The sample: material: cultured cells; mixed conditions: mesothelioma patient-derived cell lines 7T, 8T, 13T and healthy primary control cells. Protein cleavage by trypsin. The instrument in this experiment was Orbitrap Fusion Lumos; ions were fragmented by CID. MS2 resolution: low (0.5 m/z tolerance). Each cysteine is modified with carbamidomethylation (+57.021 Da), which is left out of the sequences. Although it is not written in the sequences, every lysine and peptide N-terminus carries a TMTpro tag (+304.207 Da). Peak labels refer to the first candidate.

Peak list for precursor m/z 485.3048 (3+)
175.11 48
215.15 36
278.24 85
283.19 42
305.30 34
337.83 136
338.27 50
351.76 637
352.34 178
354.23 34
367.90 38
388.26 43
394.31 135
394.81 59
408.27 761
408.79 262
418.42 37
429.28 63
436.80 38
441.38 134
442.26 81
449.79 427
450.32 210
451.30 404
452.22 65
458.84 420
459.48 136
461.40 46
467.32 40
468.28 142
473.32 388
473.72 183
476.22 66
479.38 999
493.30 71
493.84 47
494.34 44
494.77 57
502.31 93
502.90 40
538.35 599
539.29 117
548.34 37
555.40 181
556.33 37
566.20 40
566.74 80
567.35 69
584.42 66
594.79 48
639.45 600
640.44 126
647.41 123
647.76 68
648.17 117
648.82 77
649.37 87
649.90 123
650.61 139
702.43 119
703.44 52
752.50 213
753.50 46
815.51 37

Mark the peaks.
451.30 = y1; 538.35 = y2; 639.45 = y3; 752.50 = y4; 555.40 = b2; 278.24 = b2(2+); 702.43 = b3; 351.76 = b3(2+); 815.51 = b4; 408.27 = b4(2+); 458.84 = b5(2+); 502.31 = b6(2+); 441.38 = y5-18(2+); 449.79 = b5-18(2+) or y5(2+); 479.38 = precursor-18(3+); 452.22 = y1+i; 539.29 = y2+i; 556.33 = b2+i; 640.44 = y3+i; 703.44 = b3+i; 753.50 = y4+i

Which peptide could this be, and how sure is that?
1. HLFLTSK	85%

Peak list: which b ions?
b2, b3, b4, b5 and b6.

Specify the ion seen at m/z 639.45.
The m/z 639.45 peak is y3, meaning the last 3 residues (TSK), charge 1+.